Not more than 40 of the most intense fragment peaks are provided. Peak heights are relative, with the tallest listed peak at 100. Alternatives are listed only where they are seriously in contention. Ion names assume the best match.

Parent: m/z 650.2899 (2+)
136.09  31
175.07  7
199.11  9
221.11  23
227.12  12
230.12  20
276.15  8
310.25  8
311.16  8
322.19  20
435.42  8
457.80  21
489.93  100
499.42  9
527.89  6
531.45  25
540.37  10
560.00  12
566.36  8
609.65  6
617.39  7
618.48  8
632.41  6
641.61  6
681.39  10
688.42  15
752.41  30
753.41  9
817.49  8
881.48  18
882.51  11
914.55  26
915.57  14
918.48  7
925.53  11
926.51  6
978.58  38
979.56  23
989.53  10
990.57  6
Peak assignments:
175.07 → y(1) +R
435.42 → y(3) +IM[Oxidation]
566.36 → y(4) +M
681.39 → y(5) +D
752.41 → y(6) +A
881.48 → y(7) +E
978.58 → y(8) +P
489.93 → y(8)++
540.37 → y(9)++ +T
221.11 → b(2) +YG
531.45 → y(9)-H2O++
560.00 → y(10)-H2O++
322.19 → y(2) or b(3)
753.41 → y(6) isotope
882.51 → y(7) isotope
979.56 → y(8) isotope
Proposed sequence: YGTPEADMIM[Oxidation]R, favoured; alternatively YGTPEADM[Oxidation]IMR, outside chance
Too few site-determining ions to place the modification firmly.
Taxon: Toxoplasma gondii

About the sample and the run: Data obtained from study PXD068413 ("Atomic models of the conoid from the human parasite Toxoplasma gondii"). Taxon: Toxoplasma gondii. For digestion, trypsin was used. Data acquired on Orbitrap Eclipse. Expect fragment mass errors of up to 0.5 m/z.